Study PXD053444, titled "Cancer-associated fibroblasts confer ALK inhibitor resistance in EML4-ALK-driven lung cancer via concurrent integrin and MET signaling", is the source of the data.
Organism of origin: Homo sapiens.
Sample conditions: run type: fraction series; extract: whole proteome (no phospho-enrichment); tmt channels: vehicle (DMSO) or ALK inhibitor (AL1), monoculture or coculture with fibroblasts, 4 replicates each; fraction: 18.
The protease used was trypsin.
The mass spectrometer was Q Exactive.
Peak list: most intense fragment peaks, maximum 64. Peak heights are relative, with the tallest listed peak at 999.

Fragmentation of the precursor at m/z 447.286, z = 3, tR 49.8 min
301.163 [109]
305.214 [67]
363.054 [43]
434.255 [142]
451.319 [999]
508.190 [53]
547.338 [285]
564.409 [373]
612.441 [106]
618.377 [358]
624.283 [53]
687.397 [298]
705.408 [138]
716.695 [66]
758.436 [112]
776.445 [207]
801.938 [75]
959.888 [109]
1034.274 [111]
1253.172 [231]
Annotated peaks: 451.319 y1 +K(+304.21), 434.255 b1 +(+304.21)-E, 547.338 b2 +L, 618.377 b3 +A, 705.408 b4 +S, 776.445 b5 +A, 687.397 b4-H2O, 758.436 b5-H2O, 305.214 whole tag
Best candidate: (+304.21)-ELASALK(+304.21) - 95% or (+304.21)-ELASAIK(+304.21) - 5%
Elemental formula: C48[13C]14H108N10[15N]4O17 | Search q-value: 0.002 | Neutral mass: 1338.836 Da